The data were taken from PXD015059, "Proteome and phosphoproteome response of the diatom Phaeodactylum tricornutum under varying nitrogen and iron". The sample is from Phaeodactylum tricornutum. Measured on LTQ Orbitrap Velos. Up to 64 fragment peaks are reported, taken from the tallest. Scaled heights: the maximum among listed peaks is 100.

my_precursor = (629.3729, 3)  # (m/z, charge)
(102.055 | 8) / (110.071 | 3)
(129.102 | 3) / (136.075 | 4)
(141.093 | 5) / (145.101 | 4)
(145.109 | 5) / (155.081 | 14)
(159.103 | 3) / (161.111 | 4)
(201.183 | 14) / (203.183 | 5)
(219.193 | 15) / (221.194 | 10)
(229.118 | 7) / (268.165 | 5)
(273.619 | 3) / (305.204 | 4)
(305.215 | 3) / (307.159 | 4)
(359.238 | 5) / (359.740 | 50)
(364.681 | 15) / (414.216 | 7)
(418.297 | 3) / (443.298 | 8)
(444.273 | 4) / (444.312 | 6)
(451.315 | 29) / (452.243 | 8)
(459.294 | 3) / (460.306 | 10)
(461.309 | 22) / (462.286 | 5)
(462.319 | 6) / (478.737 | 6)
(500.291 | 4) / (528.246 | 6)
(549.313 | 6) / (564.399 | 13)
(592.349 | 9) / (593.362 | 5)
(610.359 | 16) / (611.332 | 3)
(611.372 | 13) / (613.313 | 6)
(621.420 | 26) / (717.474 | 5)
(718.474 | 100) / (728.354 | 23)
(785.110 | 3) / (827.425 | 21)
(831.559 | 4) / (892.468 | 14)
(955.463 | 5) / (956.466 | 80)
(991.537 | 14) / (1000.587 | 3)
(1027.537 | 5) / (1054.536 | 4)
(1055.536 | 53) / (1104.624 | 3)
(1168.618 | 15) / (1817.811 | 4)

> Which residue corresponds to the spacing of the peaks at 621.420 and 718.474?
A gap of 97.054 fits proline (P), residue mass 97.053.

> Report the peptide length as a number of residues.
It has 11 residues.

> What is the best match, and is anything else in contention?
{"[+304.2054]-M[+15.9949]FEVEVIPGLK[+304.2054]": "99%"}

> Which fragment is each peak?
102.055 = imm E; 155.081 = int PG; 229.118 = int EV; 268.165 = int IPG; 305.215 = tag ion; 359.740 = y4^2; 451.315 = y1; 452.243 = b1; 564.399 = y2; 621.420 = y3; 718.474 = y4; 728.354 = b3; 827.425 = b4; 831.559 = y5; 892.468 = b5-64; 956.466 = b5; 991.537 = b6-64; 1027.537 = a6; 1055.536 = b6; 1104.624 = b7-64; 1168.618 = b7

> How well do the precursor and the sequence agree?
Calculated m/z 629.3688 implies an error of +6.6 ppm.

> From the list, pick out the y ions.
y1, y2, y3, y4 and y5.